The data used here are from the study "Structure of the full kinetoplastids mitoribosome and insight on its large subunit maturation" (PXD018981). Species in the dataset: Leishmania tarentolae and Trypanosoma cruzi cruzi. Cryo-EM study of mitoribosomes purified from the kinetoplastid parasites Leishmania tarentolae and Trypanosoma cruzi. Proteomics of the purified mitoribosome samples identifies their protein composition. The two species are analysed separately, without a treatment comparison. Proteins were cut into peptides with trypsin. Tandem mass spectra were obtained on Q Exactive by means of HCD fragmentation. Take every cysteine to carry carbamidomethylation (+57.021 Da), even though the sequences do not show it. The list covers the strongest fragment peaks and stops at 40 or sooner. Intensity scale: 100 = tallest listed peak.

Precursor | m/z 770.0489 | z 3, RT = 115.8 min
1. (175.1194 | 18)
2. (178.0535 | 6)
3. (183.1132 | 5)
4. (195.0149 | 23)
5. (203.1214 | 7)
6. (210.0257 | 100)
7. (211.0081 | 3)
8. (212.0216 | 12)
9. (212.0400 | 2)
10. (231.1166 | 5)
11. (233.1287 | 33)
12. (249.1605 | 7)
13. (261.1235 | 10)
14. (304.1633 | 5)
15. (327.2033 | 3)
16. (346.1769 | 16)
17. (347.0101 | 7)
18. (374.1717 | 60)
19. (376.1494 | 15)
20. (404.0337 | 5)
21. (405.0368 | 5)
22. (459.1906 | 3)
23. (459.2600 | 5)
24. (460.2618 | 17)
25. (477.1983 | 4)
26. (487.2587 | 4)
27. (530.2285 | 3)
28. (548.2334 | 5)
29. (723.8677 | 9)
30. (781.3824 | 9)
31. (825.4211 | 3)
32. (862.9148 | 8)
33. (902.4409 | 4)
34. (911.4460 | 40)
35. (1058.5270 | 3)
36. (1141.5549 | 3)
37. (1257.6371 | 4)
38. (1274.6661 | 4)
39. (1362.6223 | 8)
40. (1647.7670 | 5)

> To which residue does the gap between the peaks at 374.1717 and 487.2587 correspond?
The peaks are 113.0870 apart, matching leucine or isoleucine (L/I) with residue mass 113.0841.

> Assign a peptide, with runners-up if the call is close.
[-17.0265]-QVYLPYDTAPTKMELDRER
Reliability: 99%
Could also be: none

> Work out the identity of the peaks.
374.1717 [b3]; 911.4460 [y15²⁺]; 233.1287 [int PY-CO]; 175.1194 [y1]; 460.2618 [y3]; 346.1769 [a3]; 376.1494 [int PYD]; 261.1235 [int PY]; 723.8677 [y12²⁺]; 781.3824 [y13²⁺]; 862.9148 [y14²⁺]; 459.2600 [a4]; 548.2334 [int PYDTA]; 183.1132 [a2]; 304.1633 [y2]; 1257.6371 [y10-NH3]; 477.1983 [int PYDT]; 902.4409 [y15-H2O²⁺]; 487.2587 [b4]; 1274.6661 [y10]; 327.2033 [int PTK]; 1058.5270 [y8-H2O]

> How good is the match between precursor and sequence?
theoretical_mz=770.0475; error=+1.9 ppm.

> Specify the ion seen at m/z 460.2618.
At m/z 460.2618: y3, corresponding to the last 3 residues (RER), charge 1+.

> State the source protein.
Uncharacterized protein (LtaPh_0700700, A0A640K9E5, Leishmania tarentolae), residues 75 to 93.

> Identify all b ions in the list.
b3 and b4.